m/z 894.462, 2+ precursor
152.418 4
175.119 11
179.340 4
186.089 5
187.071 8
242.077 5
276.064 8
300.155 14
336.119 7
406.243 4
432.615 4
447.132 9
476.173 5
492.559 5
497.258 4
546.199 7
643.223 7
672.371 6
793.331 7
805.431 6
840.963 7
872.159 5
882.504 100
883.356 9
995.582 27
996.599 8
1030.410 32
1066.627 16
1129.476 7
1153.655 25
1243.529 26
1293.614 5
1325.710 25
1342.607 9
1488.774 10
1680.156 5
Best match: GEIYD[Carbamidomethyl]SALPLTEAPVR
Confidence: good
Formula: C79H126N20O27
Calculated monoisotopic mass: 1786.9101 Da
Matched intensity: 57%
Source protein: Succinyl-CoA ligase beta subunit (sucC1, O67330)
Location: 386-401
Organism: Aquifex aeolicus
Observed mass: 1786.909 Da
Peak annotations: 175.119 is y(1), 672.371 is y(6), 882.504 is y(8), 995.582 is y(9), 1066.627 is y(10), 1153.655 is y(11), 1325.710 is y(12), 1488.774 is y(13), 187.071 is b(2), 300.155 is b(3), 793.331 is b(7), 336.119 is int(YD[Carbamidomethyl])

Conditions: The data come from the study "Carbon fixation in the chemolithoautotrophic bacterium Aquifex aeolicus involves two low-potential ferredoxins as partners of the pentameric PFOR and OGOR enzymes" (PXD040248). Sample: Aquifex aeolicus. Sample conditions: strain: VF5; material: cells; medium: SME mineral medium with H2/CO2 and thiosulfate; time: late exponential phase; extract: soluble fraction. The digestion used trypsin. Instrument: Q Exactive (fragmentation by HCD).